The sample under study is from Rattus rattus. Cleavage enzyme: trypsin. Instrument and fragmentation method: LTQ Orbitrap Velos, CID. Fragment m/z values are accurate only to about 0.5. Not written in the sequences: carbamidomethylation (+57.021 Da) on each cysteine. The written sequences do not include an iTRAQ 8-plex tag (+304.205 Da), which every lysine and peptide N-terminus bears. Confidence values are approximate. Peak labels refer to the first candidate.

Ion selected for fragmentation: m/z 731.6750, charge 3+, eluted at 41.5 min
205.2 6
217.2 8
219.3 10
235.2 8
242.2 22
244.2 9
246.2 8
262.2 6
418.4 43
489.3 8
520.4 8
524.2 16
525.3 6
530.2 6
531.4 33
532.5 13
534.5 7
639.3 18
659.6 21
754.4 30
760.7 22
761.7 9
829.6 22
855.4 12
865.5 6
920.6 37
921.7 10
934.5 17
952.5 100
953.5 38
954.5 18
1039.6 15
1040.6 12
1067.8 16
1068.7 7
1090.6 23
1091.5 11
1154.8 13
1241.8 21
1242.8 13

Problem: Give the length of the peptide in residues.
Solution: Peptide length = 16 residues.

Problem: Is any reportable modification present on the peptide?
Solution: Yes, this peptide carries oxidation on M14.

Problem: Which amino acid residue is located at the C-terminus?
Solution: R (arginine).

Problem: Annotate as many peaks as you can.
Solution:
219.3	y3++
524.2	y4
639.3	y5
754.4	y6
855.4	y7
952.5	y8
1039.6	y9
520.4	y9++
418.4	b1
531.4	b2
659.6	b3
760.7	b4
920.6	b5
1067.8	b6
534.5	b6++
1154.8	b7
1241.8	b8
525.3	y4 isotope
532.5	b2 isotope
761.7	b4 isotope
921.7	b5 isotope
953.5	y8 isotope
1040.6	y9 isotope
1068.7	b6 isotope
1242.8	b8 isotope

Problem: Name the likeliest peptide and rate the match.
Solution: LLQTCFSSPTDDSM[Oxidation]DR (99%)